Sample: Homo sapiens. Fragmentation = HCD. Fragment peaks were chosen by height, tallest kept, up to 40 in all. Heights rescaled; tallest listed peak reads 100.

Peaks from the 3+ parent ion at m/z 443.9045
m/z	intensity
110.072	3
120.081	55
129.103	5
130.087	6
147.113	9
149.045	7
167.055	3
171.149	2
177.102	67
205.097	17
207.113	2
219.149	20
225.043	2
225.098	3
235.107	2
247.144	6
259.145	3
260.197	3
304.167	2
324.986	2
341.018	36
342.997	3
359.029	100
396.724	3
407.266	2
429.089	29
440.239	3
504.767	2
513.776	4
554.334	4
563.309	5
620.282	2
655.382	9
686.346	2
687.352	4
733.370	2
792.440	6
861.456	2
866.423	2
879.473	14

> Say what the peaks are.
147.113 is y1 +K, 260.197 is y2 +I, 407.266 is y3 +F, 554.334 is y4 +F, 655.382 is y5 +T, 792.440 is y6 +H, 396.724 is y6++, 879.473 is y7 +S, 440.239 is y7++, 513.776 is y8++ +F, 563.309 is y9++ +V, 205.097 is b2 +GF, 304.167 is b3 +V, 129.103 is y1-H2O, 130.087 is y1-NH3, 861.456 is y7-H2O, 504.767 is y8-H2O++, 177.102 is a2, 207.113 is int. FS-CO, 219.149 is int. FV-CO, 225.098 is int. SH, 235.107 is int. FS, 247.144 is int. FV, 110.072 is immonium H, 120.081 is immonium F

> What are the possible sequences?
{"GFVFSHTFFIK": 0.99}

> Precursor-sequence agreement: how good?
The calculated value is m/z 443.9045, and the resulting error is -0.1 ppm.